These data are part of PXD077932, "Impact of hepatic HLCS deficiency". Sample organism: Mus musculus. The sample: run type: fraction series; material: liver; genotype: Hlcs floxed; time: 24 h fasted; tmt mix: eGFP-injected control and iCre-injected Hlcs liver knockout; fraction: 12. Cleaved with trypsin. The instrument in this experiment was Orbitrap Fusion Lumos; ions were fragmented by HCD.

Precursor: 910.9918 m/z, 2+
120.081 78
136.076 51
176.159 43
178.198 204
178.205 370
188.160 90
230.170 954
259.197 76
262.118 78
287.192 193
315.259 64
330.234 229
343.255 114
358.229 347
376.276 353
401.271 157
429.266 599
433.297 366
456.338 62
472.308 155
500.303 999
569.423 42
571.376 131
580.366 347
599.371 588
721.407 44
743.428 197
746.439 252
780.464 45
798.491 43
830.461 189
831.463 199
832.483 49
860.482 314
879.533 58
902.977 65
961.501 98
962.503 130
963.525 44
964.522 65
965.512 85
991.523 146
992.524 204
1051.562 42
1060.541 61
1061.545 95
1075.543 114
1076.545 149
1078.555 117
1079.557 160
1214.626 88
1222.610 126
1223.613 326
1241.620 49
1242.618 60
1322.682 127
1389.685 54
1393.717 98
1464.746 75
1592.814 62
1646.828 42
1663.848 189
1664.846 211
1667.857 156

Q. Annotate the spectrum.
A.
y1 +K[TMT6plex] 376.276
y2 +G 433.297
y3 +F 580.366
y4 +Y 743.428
y5 +S 830.461
y6 +M 961.501
y7 +N 1075.543
y8 +F 1222.610
b1 +[TMT6plex]-G 287.192
b2 +A 358.229
b3 +A 429.266
b4 +A 500.303
b5 +V 599.371
b6 +F 746.439
b7 +N 860.482
b8 +M 991.523
b9 +S 1078.555
b10 +Y 1241.620
b9-H2O 1060.541
b10-H2O 1223.613
a1 259.197
a2 330.234
a3 401.271
a4 472.308
a5 571.376
a7 832.483
a8 963.525
int(FN) 262.118
immonium F 120.081
immonium Y 136.076
tag ion 230.170
y5 iso1 831.463
y7 iso1 1076.545
b10 iso1 1242.618

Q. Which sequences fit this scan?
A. [TMT6plex]-GAAAVFNMSYFGK[TMT6plex]
Certainty: very high

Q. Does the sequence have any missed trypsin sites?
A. Zero missed sites.

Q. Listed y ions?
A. y1, y2, y3, y4, y5, y6, y7 and y8.